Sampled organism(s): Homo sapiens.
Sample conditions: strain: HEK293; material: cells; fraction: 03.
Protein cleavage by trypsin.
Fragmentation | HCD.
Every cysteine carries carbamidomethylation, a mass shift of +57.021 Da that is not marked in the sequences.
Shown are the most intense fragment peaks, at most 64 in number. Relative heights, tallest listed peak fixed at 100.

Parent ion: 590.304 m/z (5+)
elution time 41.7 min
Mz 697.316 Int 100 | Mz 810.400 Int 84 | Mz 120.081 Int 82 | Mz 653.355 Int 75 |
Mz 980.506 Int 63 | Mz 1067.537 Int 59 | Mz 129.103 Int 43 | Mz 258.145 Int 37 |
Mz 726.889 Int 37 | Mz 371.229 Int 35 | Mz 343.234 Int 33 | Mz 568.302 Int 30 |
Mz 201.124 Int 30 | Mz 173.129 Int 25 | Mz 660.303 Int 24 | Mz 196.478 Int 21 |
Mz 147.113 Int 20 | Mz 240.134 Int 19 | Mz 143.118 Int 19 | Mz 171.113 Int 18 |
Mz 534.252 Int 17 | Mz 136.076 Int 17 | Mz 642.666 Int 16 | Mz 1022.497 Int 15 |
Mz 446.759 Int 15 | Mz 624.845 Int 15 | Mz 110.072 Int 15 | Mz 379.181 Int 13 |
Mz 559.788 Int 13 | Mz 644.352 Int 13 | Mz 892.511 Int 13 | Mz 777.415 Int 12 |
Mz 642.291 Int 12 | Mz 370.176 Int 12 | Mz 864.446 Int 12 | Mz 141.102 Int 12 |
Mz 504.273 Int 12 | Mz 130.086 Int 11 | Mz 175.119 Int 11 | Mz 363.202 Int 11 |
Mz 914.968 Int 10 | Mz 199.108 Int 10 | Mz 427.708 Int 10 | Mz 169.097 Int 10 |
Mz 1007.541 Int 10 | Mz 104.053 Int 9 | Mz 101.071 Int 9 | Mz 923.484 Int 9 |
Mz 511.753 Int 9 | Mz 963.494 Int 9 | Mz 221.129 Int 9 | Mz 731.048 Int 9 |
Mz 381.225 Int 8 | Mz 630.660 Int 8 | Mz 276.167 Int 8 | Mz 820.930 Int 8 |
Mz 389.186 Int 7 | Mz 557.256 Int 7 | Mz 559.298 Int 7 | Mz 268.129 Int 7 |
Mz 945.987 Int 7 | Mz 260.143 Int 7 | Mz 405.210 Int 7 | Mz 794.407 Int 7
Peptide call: MKEPSSPPPAPTSSTFGLQDGNLRAPHK 99%
Mods: none
Chemical formula: C128H203N37O41S
Monoisotopic mass: 2946.4658 Da
Intensity explained: 57%
Bonds covered: 18 of 27
Species: Homo sapiens
Measured neutral mass: 2946.484 Da
Order not fixed by the main ion series: M1-K2, P4-S6, P9-A10, G21-A25, P26-H27
Ions assigned: 147.11 -> y1, 381.23 -> y3, 892.51 -> y8, 446.76 -> y8++, 1007.54 -> y9, 504.27 -> y9++, 568.30 -> y10++, 624.85 -> y11++, 653.36 -> y12++, 726.89 -> y13++, 777.42 -> y14++, 820.93 -> y15++, 864.45 -> y16++, 914.97 -> y17++, 963.49 -> y18++, 642.67 -> y18+++, 731.05 -> y21+++, 260.14 -> b2, 389.19 -> b3, 660.30 -> b6, 379.18 -> b7++, 427.71 -> b8++, 1022.50 -> b10, 511.75 -> b10++, 129.10 -> y1-H2O, 130.09 -> y1-NH3, 559.30 -> y10-H2O++, 559.79 -> y10-NH3++, 644.35 -> y12-H2O++, 642.29 -> b6-H2O, 370.18 -> b7-H2O++, 141.10 -> internal PA-CO, 143.12 -> internal GL-CO, 169.10 -> internal PA, 171.11 -> internal GL, 199.11 -> internal PT, 240.13 -> internal KE-H2O, 258.15 -> internal KE, 363.20 -> internal PPPA, 101.07 -> imm. Q, 104.05 -> imm. M, 110.07 -> imm. H, 120.08 -> imm. F